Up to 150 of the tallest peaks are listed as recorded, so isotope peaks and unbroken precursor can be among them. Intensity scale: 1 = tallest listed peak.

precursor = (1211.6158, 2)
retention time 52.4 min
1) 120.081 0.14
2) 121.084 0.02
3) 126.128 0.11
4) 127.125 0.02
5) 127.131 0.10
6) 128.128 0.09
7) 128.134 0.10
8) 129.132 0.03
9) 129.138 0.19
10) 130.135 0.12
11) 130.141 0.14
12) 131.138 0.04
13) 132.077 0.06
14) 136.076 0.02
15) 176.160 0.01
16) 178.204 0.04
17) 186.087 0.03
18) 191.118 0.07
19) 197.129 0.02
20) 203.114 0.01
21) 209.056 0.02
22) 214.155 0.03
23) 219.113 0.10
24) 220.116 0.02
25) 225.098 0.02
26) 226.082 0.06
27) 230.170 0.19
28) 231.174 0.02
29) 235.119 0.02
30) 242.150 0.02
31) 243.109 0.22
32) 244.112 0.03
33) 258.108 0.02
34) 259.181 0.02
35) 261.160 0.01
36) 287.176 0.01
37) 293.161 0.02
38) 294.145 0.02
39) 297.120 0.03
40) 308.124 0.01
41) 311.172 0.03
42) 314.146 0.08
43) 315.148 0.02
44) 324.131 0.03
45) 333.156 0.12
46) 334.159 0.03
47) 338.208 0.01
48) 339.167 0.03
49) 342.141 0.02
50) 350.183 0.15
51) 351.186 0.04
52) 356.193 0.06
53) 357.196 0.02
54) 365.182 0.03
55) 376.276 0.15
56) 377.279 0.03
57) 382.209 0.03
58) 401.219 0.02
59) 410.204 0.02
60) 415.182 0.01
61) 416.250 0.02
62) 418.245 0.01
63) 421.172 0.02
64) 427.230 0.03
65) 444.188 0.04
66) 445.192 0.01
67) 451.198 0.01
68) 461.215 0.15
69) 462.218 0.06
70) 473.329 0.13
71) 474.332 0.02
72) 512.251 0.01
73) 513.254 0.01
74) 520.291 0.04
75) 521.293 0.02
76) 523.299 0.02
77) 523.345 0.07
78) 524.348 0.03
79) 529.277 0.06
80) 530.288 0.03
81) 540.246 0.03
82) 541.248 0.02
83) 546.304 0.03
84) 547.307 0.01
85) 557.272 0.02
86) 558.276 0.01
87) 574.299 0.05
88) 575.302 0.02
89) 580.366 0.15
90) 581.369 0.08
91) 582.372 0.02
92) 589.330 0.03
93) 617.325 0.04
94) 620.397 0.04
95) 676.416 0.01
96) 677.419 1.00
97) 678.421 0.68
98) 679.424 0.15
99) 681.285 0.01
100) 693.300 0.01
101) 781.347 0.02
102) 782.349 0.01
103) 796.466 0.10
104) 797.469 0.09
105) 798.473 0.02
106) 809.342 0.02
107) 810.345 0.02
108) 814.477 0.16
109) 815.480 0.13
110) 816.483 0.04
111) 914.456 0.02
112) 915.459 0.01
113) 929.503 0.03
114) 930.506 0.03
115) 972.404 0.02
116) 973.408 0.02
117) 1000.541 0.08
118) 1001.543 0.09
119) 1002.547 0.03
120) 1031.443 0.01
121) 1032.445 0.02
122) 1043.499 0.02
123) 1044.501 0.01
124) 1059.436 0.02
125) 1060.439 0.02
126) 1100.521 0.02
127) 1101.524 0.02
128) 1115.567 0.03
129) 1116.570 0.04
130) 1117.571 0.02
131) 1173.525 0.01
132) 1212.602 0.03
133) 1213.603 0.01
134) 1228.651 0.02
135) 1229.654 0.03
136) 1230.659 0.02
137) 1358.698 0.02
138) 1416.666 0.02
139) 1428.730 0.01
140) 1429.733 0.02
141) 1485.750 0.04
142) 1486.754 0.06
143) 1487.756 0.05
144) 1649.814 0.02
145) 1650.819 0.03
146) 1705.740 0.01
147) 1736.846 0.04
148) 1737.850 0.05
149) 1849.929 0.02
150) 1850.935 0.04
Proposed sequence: FANQILSYGAELDADHPGFK[+229.1629]
Confidence: 0.99
Molecular formula: C108[13C]4H165N26[15N]O33
Theoretical neutral mass: 2421.2168 Da
Backbone bonds with an ion: 15 of 19
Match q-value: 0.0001
From protein: Phenylalanine-4-hydroxylase (Pah, P16331)
Position in protein: 131-150
Protein's organism: Mus musculus
Order not shown by the fragments: F1-A2, L6-Y8, A10-E11
Marked peaks:
* 677.419 = y4
* 678.421 = y4 iso1
* 243.109 = int(NQ)
* 129.138 = reporter
* 230.170 = intact tag
* 814.477 = y5
* 376.276 = y1
* 461.215 = b4
* 679.424 = y4 iso2
* 580.366 = y3
* 120.081 = imm(F)
* 130.141 = reporter
* 815.480 = y5 iso1
* 130.135 = reporter
* 333.156 = b3
* 126.128 = reporter
* 127.131 = reporter
* 128.134 = reporter
* 219.113 = b2
* 128.128 = reporter
* 1001.543 = y7 iso1
* 581.369 = y3 iso1
* 314.146 = int(ANQ)
* 1000.541 = y7
* 523.345 = y2
* 191.118 = a2
* 462.218 = b4 iso1
* 1486.754 = y12 iso1
* 356.193 = int(NQI)
* 1487.756 = y12 iso2
* 574.299 = b5
* 131.138 = reporter
* 1116.570 = y8 iso1
* 444.188 = b4-NH3
* 816.483 = y5 iso2
* 1485.750 = y12
* 377.279 = y1 iso1
* 244.112 = int(NQ) iso1
* 524.348 = y2 iso1
* 1002.547 = y7 iso2
* 129.132 = reporter
* 1229.654 = y9 iso1
* 1115.567 = y8
* 324.131 = int(ADH)
* 427.230 = int(ANQI)
* 214.155 = int(QI-CO)
* 546.304 = a5
* 929.503 = y6
* 186.087 = int(AN)
* 930.506 = y6 iso1
* 334.159 = b3 iso1
* 235.119 = int(HP)
* 1228.651 = y9
* 136.076 = imm(Y)
* 220.116 = b2 iso1
* 242.150 = int(QI)
* 557.272 = b5-NH3
* 1230.659 = y9 iso2
* 127.125 = reporter
* 575.302 = b5 iso1
* 357.196 = int(NQI) iso1
* 258.108 = int(GAE)
* 231.174 = intact tag iso1
* 1117.571 = y8 iso2
* 121.084 = imm(F) iso1
* 315.148 = int(ANQ) iso1
* 421.172 = int(YGAE)
* 582.372 = y3 iso2
* 1429.733 = y11 iso1
* 558.276 = b5-NH3 iso1
* 547.307 = a5 iso1
* 415.182 = int(LDAD)
* 1428.730 = y11
* 445.192 = b4-NH3 iso1
* 308.124 = int(SYG)

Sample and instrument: The biological source of the sample is Mus musculus. Recorded for this sample: run type: fraction series; material: liver; genotype: Hlcs floxed; time: 24 h fasted; tmt mix: eGFP-injected control and iCre-injected Hlcs liver knockout; fraction: 1. The proteins were cleaved with trypsin. Acquisition: HCD on Orbitrap Fusion Lumos.